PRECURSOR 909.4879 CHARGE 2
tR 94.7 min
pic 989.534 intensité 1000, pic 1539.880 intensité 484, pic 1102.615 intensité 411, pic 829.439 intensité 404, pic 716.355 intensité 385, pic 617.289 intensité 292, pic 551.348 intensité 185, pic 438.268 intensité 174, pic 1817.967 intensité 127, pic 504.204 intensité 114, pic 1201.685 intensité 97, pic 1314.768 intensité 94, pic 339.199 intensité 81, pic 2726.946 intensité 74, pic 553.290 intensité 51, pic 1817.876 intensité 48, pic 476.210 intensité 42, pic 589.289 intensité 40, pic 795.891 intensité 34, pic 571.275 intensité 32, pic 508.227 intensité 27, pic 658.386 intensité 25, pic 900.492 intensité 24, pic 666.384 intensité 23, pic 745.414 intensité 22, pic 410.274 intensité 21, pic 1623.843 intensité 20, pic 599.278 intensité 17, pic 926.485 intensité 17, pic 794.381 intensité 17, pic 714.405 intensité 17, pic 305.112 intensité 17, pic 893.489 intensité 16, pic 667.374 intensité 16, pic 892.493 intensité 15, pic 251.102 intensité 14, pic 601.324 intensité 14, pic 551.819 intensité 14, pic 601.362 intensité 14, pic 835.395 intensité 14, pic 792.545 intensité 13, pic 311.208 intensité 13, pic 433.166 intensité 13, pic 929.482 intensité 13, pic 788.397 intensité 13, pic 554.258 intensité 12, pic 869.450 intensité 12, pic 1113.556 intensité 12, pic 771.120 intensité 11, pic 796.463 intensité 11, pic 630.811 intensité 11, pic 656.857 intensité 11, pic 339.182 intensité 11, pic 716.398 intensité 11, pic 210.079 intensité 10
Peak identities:
- y9, 989.534
- y15, 1539.880
- y10, 1102.615
- b8, 829.439
- b7, 716.355
- b6, 617.289
- internal-PGALVI, 551.348
- internal-PGALV, 438.268
- precursor, 1817.967
- b5, 504.204
- y11, 1201.685
- y12, 1314.768
- internal-PGAL, 339.199
- a5, 476.210
- a6, 589.289
- y6, 658.386
- y7, 745.414
- b6-H2O, 599.278
- b9, 926.485
- a2, 251.102
- y10++, 551.819
- y5, 601.362
- b4, 433.166
Peptide call: YDPGALVIPFSGALELR
Estimated probability: 0.99
Competing matches: none
Modified residues: none
Precursor mass error: -6.1 ppm
Share of listed intensity explained: 86%
Bond coverage: 10 of 16
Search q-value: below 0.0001
From protein: Obg-like ATPase 1 (OLA1, Q2HJ33)
Location: 254-270
Species: Bos taurus
Precursor neutral mass: 1816.961 Da

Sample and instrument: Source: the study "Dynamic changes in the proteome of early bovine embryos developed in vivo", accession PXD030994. The origin of the sample is Bos taurus. The sample: strain: Holstein (donor dams); material: pooled embryos; setting: developed in vivo; time: blastocyst. Protease for the digest: trypsin. Note that the instrument was timsTOF Pro.